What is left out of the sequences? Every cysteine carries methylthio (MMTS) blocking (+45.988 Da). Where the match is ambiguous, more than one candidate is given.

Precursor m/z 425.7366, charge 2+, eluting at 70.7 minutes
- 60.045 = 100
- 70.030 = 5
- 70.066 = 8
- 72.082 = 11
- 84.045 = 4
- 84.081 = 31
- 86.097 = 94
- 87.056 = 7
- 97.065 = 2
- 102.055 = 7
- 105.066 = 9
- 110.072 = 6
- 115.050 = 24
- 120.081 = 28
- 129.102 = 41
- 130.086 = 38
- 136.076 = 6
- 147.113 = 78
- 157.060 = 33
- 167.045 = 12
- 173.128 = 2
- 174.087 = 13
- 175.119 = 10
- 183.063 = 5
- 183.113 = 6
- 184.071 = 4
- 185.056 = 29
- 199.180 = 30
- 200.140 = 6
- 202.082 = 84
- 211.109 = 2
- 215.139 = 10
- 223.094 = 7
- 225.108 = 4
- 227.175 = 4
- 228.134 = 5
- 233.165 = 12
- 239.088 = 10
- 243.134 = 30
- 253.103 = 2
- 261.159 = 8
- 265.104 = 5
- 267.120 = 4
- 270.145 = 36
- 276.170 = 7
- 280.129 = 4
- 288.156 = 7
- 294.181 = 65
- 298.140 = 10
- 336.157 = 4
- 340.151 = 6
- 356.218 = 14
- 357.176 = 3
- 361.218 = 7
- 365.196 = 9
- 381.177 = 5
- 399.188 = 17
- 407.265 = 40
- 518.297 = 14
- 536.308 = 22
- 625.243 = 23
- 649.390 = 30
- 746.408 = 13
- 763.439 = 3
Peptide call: SNLELFK
Certainty: secure
Monoisotopic mass: 849.4596 Da
Precursor error: -1.1 ppm
Share of listed intensity explained: 72%
Source protein: U2 snRNP-associated SURP motif-containing protein (U2SURP, O15042)
Protein positions: 202-208
Taxon: Homo sapiens
Fragment assignments:
a(1): 60.045
Imm-E-18: 84.045
Imm-K-17: 84.081
Imm-L/I: 86.097
Imm-N: 87.056
Imm-E: 102.055
Imm-F: 120.081
y(1)-18: 129.102
y(1)-17: 130.086
y(1): 147.113
a(2): 174.087
b(2)-18: 184.071
b(2)-17: 185.056
internal NL-28: 200.140
b(2): 202.082
internal LE-28: 215.139
internal NL: 228.134
internal LF-28: 233.165
internal LE: 243.134
internal LF: 261.159
y(2)-18: 276.170
y(2): 294.181
b(3)-17: 298.140
internal LEL: 356.218
internal NLE: 357.176
y(3): 407.265
y(4)-18: 518.297
y(4): 536.308
y(5): 649.390
y(6)-17: 746.408
y(6): 763.439

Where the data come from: Taxonomy: Homo sapiens. The study identifies PHF3 as a reader of the phosphorylated RNA polymerase II C-terminal domain and a regulator of transcription and mRNA stability. This dataset maps the PHF3 interactome: FLAG-tagged PHF3 was transiently expressed in HEK293T cells and immunoprecipitated with anti-FLAG beads, with empty-vector immunoprecipitations as controls, across several independent experiments. Recorded for this sample: strain: HEK293T; material: cells (anti-FLAG immunoprecipitate); treatment: empty vector control; time: 48 h after transfection; extract: glycine eluate, trypsin digest. Digestion was done with trypsin. Precursors were fragmented using HCD; instrument: Q Exactive.